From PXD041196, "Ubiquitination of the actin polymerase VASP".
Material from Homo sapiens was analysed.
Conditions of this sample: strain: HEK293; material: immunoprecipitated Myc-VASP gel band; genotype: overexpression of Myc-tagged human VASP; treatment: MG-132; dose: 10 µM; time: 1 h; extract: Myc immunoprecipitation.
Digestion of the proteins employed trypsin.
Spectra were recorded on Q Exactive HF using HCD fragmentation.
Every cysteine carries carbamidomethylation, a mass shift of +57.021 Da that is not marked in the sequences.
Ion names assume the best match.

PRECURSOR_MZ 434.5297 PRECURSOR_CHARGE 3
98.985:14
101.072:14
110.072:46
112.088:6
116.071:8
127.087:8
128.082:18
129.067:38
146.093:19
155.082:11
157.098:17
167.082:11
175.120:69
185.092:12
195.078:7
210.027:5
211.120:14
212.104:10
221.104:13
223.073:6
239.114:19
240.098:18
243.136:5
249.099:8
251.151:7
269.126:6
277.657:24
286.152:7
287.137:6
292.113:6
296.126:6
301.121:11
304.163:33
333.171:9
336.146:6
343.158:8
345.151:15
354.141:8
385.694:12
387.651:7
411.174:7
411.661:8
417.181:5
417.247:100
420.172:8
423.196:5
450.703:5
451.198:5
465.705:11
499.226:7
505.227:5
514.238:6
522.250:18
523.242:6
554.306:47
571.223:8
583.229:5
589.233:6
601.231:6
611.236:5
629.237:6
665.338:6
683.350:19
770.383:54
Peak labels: -
Interpretation: unknown